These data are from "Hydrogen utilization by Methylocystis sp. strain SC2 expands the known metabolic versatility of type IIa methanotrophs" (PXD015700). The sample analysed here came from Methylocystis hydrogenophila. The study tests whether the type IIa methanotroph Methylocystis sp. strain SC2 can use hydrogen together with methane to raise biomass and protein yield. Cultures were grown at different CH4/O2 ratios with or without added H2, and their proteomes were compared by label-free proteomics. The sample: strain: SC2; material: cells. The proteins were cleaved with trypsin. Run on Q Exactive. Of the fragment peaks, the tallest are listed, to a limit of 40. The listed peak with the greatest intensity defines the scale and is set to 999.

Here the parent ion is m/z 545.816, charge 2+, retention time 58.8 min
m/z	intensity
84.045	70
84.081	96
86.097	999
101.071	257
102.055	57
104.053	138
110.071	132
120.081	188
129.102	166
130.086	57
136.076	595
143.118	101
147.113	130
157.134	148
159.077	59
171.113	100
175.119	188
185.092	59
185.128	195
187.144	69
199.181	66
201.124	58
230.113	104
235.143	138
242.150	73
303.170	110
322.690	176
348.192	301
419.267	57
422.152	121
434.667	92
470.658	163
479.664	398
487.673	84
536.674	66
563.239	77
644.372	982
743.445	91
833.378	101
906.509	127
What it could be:
1. LAYVPLTASR [0.90]
Modified residues: none
Chemical formula: C50H83N13O14
Theoretical neutral mass: 1089.6182 Da
Intensity explained: 54%
Residues the ladder does not order: L1-A2, P5-S9
Labelled peaks:
y1 +R: 175.12
y6: 644.37
y6++: 322.69
y7 +V: 743.45
y8 +Y: 906.51
b2 +LA: 185.13
b3 +Y: 348.19
a2: 157.13
int AS: 159.08
L/I immonium: 86.10
Y immonium: 136.08